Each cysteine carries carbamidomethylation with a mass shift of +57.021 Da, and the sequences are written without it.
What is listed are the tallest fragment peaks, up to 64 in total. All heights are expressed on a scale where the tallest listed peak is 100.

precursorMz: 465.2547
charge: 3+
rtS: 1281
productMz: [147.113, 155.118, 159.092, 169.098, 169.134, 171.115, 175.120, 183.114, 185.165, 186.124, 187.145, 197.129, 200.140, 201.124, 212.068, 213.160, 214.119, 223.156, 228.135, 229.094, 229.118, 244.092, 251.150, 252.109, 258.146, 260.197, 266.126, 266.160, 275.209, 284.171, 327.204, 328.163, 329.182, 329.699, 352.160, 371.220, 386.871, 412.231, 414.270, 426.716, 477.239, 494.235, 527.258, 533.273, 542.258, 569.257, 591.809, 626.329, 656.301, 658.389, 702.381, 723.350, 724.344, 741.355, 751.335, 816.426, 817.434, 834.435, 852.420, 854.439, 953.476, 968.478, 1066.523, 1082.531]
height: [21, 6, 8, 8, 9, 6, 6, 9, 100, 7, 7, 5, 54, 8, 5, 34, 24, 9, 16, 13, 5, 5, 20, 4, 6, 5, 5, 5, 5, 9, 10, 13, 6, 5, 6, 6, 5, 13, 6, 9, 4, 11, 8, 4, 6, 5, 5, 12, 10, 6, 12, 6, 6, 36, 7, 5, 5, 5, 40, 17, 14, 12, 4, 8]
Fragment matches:
147.113: y1 +K
412.231: y3 +HQ
527.258: y4 +D
626.329: y5 +V
741.355: y6 +D
854.439: y7 +I
968.478: y8 +N
1082.531: y9 +N
213.160: b2 +VL
258.146: y2-NH3
723.350: y6-H2O
185.165: a2
328.163: int(VNN)
352.160: int(VDH)
Sequences that fit:
1. VLVNNIDVDHQK | 99%
Mods: none
Chemical formula: C60H100N18O20
Share of listed intensity explained: 39%
Cleavages seen: 9 of 11
Observed mass: 1392.742 Da
Likely co-fragmented peptide: IVNITPVNEEHK (3+), giving y2 284.171, b3 327.204, y4 542.258, y5 656.301, y7 852.420, y8 953.476

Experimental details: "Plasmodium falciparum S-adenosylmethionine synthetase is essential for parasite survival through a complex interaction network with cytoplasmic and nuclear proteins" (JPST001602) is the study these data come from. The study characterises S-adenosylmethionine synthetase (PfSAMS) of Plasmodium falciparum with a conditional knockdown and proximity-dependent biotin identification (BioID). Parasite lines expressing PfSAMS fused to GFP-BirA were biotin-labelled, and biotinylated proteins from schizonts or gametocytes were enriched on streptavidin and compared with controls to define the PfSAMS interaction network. Sample details: organism: Plasmodium falciparum; strain: NF54; extract: streptavidin pull-down of biotinylated proteins; method: nanoLC-MS/MS Orbitrap Exploris 480 DDA positive mode. Cleavage enzyme: trypsin. Fragmentation mode: HCD.